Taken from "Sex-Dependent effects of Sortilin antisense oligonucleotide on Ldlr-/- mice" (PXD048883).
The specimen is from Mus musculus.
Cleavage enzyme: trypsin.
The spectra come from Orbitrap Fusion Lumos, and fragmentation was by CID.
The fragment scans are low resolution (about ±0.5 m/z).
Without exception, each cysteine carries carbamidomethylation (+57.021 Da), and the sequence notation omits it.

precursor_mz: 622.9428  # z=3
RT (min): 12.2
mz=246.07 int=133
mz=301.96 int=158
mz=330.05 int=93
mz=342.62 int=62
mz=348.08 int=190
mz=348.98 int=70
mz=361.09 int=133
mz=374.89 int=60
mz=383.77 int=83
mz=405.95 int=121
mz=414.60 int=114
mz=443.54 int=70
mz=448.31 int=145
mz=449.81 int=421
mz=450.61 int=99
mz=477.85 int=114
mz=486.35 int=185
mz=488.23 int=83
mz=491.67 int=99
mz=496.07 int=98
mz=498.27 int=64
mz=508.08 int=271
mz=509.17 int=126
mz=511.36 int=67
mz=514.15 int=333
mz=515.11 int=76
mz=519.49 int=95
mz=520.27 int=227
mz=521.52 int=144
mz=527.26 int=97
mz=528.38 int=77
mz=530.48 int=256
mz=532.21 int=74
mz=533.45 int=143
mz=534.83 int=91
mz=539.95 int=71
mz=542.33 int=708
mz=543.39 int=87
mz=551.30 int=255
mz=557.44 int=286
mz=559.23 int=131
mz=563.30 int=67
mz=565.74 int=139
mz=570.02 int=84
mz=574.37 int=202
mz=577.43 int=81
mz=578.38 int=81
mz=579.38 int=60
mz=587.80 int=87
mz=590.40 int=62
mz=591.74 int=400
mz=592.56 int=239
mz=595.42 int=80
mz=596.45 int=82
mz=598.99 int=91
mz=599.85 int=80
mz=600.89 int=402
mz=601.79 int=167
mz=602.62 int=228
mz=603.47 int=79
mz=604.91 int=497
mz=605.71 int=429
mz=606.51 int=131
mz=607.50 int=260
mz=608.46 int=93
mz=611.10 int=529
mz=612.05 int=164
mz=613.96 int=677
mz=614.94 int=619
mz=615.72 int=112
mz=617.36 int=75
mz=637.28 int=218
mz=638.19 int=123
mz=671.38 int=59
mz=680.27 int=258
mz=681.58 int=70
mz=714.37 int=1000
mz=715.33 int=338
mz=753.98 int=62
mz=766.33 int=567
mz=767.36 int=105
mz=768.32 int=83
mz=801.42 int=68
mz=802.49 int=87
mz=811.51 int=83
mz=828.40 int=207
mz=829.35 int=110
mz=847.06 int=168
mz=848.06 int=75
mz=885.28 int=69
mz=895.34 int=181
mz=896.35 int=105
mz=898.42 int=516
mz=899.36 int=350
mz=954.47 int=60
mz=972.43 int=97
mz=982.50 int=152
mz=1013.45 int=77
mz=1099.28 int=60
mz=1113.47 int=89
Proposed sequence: RVIENTDGSEEEM[Oxidation]DAR, 0.99
Mods: oxidation on M13; Molecular formula: C72H119N23O33S; Share of listed intensity explained: 25%; Bond coverage: 9 of 15; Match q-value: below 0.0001; Source protein: Myosin-11 (Myh11, O08638); Location: 1946-1961; Taxon: Mus musculus; Measured neutral mass: 1865.807 Da
Fragment ions:
y2: 246.07
y3: 361.09
y4: 508.08
y5: 637.28
y6: 766.33
y7: 895.34
y8: 982.50
y8(2+): 491.67
y9(2+): 520.27
b4: 498.27
b7: 828.40
b8: 885.28
b8(2+): 443.54
b9: 972.43
b10(2+): 551.30
b12(2+): 680.27
b13(2+): 753.98
y9-H2O(2+): 511.36
b5-NH3: 595.42
b9-H2O: 954.47
b10-H2O(2+): 542.33
b12-H2O(2+): 671.38
b15(2+) or y15-H2O(2+): 847.06
y6 isotope: 767.36
b7 isotope: 829.35
y7 isotope: 896.35